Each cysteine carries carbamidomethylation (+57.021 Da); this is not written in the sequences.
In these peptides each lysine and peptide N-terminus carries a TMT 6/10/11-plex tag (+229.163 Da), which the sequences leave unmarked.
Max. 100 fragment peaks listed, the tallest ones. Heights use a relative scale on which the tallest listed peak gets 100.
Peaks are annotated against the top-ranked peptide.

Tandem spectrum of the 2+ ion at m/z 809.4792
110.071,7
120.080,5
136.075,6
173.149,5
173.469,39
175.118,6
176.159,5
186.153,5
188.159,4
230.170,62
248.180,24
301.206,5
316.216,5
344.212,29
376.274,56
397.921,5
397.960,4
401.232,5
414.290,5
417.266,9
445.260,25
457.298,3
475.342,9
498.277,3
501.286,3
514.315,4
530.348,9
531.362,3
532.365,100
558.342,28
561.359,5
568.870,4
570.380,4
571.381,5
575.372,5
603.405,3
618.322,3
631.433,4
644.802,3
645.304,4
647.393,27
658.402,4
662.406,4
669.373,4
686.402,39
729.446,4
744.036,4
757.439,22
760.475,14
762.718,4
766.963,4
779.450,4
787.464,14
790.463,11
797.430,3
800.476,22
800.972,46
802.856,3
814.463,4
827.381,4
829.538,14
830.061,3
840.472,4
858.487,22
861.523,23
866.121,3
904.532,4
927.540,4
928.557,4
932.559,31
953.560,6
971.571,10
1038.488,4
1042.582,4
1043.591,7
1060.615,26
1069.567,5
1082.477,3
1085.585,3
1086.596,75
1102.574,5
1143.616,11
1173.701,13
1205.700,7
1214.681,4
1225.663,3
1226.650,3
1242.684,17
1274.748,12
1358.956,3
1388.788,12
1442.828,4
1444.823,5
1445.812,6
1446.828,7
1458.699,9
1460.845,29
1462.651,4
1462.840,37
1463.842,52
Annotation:
| m/z | ion |
|---|---|
| 376.274 | y1+ |
| 475.342 | y2+ |
| 532.365 | y3+ |
| 647.393 | y4+ |
| 760.475 | y5+ |
| 861.523 | y6+ |
| 932.559 | y7+ |
| 1060.615 | y8+ |
| 1173.701 | y9+ |
| 1274.748 | y10+ |
| 344.212 | b1+ |
| 445.260 | b2+ |
| 558.342 | b3+ |
| 686.402 | b4+ |
| 757.439 | b5+ |
| 858.487 | b6+ |
| 971.571 | b7+ |
| 1086.596 | b8+ |
| 1143.616 | b9+ |
| 1242.684 | b10+ |
| 1043.591 | y8-NH3+ |
| 669.373 | b4-NH3+ |
| 840.472 | b6-H2O+ |
| 953.560 | b7-H2O+ |
| 1069.567 | b8-NH3+ |
| 1225.663 | b10-NH3+ |
| 316.216 | a1+ |
| 417.266 | a2+ |
| 530.348 | a3+ |
| 658.402 | a4+ |
| 729.446 | a5+ |
| 800.476 | prec-H2O++ |
| 800.972 | prec-NH3++ |
| 230.170 | tag ion |
Assignment: NTLQATLDGVK
Confidence: 99%
Modified residues: only the fixed ones | Chemical formula: C65[13C]8H126N16[15N]2O22 | Calculated mass: 1616.9503 Da | Bonds covered: 10 of 10 | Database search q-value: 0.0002 | Organism: Chaetomium thermophilum | Residues the ladder does not order: none
Likely co-fragmented peptide: AIFTQPTGVVK, 2+, precursor 810.00. Ions: b2+ 414.290, b3+ 561.359, y4+ 631.433, b4+ 662.406, b5+ 790.463, y6+ 829.538, y9+ 1205.700

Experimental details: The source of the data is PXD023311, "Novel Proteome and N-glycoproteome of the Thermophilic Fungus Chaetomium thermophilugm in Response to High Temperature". Species of origin: Thermochaetoides thermophila. Sample details: strain: CGMCC 3.17990; material: mycelium; medium: CCM medium; time: 3 days growth; temperature: 30, 50 and 55 °C mixed in one TMT set; fraction: 9. Cleavage enzyme: trypsin. MS/MS on Q Exactive Plus, fragmentation by HCD.